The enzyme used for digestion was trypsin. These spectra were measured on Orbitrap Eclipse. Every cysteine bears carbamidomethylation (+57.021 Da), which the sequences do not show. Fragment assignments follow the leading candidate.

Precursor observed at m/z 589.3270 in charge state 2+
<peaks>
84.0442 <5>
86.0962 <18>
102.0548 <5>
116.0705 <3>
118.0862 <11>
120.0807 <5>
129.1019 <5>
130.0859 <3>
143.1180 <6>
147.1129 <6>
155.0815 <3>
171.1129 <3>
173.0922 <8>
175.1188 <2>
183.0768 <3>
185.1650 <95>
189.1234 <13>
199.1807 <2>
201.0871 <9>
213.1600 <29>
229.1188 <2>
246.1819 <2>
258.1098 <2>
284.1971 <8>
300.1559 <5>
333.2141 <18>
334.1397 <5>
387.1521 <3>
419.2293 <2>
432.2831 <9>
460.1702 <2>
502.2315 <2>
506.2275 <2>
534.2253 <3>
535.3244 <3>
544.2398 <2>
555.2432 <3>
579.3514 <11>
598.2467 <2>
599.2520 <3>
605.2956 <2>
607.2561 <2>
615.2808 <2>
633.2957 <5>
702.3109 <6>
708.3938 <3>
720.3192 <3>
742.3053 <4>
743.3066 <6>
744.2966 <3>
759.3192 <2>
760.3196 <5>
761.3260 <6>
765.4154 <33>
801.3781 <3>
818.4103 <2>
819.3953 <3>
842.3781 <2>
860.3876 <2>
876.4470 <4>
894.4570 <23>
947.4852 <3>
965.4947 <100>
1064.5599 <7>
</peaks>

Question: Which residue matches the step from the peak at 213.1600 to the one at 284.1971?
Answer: It works out to 71.0371, which fits alanine (A) (residue mass 71.0371).

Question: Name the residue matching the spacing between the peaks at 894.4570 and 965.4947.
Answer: The gap is 71.0377, which matches alanine (A), residue mass 71.0371.

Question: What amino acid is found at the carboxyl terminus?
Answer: The residue is lysine (K).

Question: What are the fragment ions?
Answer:
147.1129: y1 +K
246.1819: y2 +V
333.2141: y3 +S
432.2831: y4 +V
579.3514: y5 +F
708.3938: y6 +E
765.4154: y7 +G
894.4570: y8 +E
965.4947: y9 +A
1064.5599: y10 +V
213.1600: b2 +LV
284.1971: b3 +A
129.1019: y1-H2O
130.0859: y1-NH3
876.4470: y8-H2O
947.4852: y9-H2O
185.1650: a2
143.1180: int VA-CO
171.1129: int VA
173.0922: int AE-CO
183.0768: int AE-H2O
201.0871: int AE
258.1098: int AEG
300.1559: int VAE
334.1397: int GEF
387.1521: int AEGE
84.0442: imm E-H2O
86.0962: imm L/I
102.0548: imm E
120.0807: imm F

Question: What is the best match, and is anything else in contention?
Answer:
1) LVAEGEFVSVK, 99%

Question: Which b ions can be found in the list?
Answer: b2 and b3.

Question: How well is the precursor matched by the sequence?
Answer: The calculated m/z comes out at 589.3268, for an error of +0.3 ppm.

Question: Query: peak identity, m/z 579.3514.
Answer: Peak at m/z 579.3514, assigned y5: the last 5 residues (FVSVK), charge 1+.